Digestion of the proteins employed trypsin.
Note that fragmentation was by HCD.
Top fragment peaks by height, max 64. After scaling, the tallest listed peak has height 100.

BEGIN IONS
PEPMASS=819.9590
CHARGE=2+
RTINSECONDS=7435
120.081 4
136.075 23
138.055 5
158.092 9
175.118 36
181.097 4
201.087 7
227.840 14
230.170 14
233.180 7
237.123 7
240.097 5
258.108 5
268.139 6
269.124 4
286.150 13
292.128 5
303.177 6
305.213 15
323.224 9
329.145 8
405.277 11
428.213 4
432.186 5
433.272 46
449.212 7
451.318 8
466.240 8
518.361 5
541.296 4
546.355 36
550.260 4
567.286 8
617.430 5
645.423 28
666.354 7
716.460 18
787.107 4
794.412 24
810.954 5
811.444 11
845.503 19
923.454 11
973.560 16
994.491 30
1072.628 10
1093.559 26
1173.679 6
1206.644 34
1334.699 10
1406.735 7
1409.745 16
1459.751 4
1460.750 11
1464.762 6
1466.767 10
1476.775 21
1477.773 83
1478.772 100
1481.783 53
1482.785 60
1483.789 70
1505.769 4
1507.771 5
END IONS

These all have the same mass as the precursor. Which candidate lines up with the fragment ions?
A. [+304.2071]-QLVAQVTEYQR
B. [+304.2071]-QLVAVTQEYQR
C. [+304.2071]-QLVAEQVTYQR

[+304.2071]-QLVAEQVTYQR, listed as C.

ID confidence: almost certain
Ion assignments: imm Y (136.075); y1-NH3 (158.092); y1 (175.118); internal-AE (201.087); internal-EQ-H2O (240.097); internal-EQ (258.108); y2-NH3 (286.150); internal-YQ (292.128); y2 (303.177); intact tag (305.213); internal-AEQ (329.145); a1 (405.277); internal-VAEQ (428.213); b1 (433.272); y3-NH3 (449.212); y3 (466.240); a2 (518.361); b2 (546.355); y4-NH3 (550.260); y4 (567.286); a3 (617.430); b3 (645.423); y5 (666.354); b4 (716.460); y6 (794.412); precursor-H2O^2+ (810.954); precursor-NH3^2+ (811.444); b5 (845.503); y7 (923.454); b6 (973.560); y8 (994.491); b7 (1072.628); y9 (1093.559); b8 (1173.679); y10 (1206.644)